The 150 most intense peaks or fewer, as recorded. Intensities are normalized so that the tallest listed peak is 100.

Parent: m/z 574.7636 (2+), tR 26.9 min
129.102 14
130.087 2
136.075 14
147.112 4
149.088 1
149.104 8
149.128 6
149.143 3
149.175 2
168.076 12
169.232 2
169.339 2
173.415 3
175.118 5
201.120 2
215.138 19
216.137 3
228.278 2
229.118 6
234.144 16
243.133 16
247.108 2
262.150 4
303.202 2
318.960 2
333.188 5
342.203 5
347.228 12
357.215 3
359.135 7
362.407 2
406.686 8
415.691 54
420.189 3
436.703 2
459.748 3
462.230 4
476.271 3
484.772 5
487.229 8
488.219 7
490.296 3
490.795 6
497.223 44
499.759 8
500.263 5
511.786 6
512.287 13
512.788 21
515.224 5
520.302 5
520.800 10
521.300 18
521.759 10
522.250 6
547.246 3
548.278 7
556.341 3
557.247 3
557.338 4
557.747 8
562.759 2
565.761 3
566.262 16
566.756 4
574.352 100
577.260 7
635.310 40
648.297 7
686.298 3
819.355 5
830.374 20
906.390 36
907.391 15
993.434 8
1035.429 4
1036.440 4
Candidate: IESGNADEASR
Certainty: secure, 99%
Modified residues: none | Formula: C44H73N15O21 | Calculated mass: 1147.5105 Da | Mass error: +1.8 ppm | Share of listed intensity explained: 18% | Bond coverage: 9 of 10 | Source protein: FCD domain protein (CLOSTASPAR_01196, C0CW42) | Residues: 205-215 | Taxon: [Clostridium] asparagiforme | Order not shown by the fragments: G4-N5
Identified fragments:
175.12,y1
215.14,a2
243.13,b2
262.15,y2
333.19,y3
462.23,y4
565.76,prec-H2O(2+)
577.26,y5
648.30,y6
819.36,y8
906.39,y9
907.39,y9 isotope
1035.43,y10
1036.44,y10 isotope

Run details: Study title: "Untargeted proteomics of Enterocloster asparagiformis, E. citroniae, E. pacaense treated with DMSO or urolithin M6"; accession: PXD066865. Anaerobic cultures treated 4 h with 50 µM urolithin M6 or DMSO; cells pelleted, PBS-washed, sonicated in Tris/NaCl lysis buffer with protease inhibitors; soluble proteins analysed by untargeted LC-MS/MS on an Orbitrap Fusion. Sample details: material: cell lysate; treatment: vehicle (DMSO); time: 4 h. Proteolytic enzyme: trypsin. MS used: Orbitrap Fusion.